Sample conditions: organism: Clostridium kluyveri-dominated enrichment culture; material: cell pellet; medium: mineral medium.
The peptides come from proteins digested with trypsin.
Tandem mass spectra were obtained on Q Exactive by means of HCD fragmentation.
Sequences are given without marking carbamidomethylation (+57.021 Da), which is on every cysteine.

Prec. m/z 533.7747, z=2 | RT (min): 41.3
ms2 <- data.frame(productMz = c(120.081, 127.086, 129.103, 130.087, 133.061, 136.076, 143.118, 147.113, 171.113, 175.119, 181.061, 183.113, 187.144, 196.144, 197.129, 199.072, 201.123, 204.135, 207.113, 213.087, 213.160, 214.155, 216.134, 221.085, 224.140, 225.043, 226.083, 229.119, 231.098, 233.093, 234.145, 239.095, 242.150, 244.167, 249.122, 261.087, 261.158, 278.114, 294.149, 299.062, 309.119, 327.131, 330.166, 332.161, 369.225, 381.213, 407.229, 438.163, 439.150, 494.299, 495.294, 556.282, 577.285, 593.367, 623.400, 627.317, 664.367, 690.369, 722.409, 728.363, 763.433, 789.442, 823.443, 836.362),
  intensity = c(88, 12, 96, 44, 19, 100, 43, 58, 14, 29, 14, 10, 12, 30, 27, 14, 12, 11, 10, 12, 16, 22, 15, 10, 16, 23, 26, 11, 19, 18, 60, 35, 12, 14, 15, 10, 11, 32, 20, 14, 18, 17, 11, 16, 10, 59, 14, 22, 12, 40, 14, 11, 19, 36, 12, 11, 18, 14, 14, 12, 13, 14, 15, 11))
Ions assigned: 147.11 [y1 +K] | 234.15 [y2 +S] | 381.21 [y3 +F] | 494.30 [y4 +L] | 593.37 [y5 +V] | 722.41 [y6 +E] | 129.10 [y1-H2O] | 130.09 [y1-NH3] | 216.13 [y2-H2O] | 226.08 [b2-H2O] | 327.13 [b3-H2O] | 330.17 [internal-TEV] | 120.08 [F immonium]
Proposed peptide: ENTEVLFSK [secure]
Modifications: none | Monoisotopic mass: 1065.5342 Da | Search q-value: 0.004 | Order taken from the database: E1-T3